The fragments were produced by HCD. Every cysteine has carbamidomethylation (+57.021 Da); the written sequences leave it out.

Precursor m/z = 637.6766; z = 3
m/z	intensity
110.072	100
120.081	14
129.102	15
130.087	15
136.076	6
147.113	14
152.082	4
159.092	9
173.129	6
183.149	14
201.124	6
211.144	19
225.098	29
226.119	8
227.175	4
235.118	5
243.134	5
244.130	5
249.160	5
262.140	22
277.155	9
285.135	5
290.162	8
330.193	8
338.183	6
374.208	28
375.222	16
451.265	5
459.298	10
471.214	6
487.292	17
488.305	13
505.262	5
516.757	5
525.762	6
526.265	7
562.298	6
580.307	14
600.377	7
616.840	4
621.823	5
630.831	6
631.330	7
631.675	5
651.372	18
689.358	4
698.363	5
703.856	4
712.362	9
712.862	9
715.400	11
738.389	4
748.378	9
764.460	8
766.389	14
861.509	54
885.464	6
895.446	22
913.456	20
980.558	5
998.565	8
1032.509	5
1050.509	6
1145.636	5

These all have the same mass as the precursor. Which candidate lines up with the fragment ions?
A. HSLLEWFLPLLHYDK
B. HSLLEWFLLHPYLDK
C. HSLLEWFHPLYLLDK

Option: C; peptide: HSLLEWFHPLYLLDK. b and y ion matches: 11 for A, 11 for B and 19 for C.

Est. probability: 0.99
Marked peaks: y1 at 147.113; y2 at 262.140; y3 at 375.222; y4 at 488.305; y5 at 651.372; y6 at 764.460; y7 at 861.509; y8 at 998.565; y9 at 1145.636; b2 at 225.098; b3 at 338.183; b4 at 451.265; b5 at 580.307; b6 at 766.389; b7 at 913.456; b8 at 1050.509; b8^2 at 525.762; b10^2 at 630.831; b11^2 at 712.362; y1-H2O at 129.102; y1-NH3 at 130.087; y2-H2O at 244.130; y8-H2O at 980.558; b5-H2O at 562.298; b6-H2O at 748.378; b7-H2O at 895.446; b8-H2O at 1032.509; b8-H2O^2 at 516.757; b10-H2O^2 at 621.823; a6 at 738.389; a7 at 885.464; precursor-H2O^3 at 631.675; int. SL-CO at 173.129; int. PL-CO at 183.149; int. SL at 201.124; int. PL at 211.144; int. LL at 227.175; int. HP at 235.118; int. LE at 243.134; int. LY-CO at 249.160; int. LY at 277.155; int. FH at 285.135; int. PLY at 374.208; int. WFH at 471.214; int. PLYL at 487.292; int. PLYLL at 600.377; int. PLYLLD at 715.400; Imm-H at 110.072; Imm-F at 120.081; Imm-Y at 136.076; Imm-W at 159.092; b8^2+i at 526.265; b10^2+i at 631.330; b11^2+i at 712.862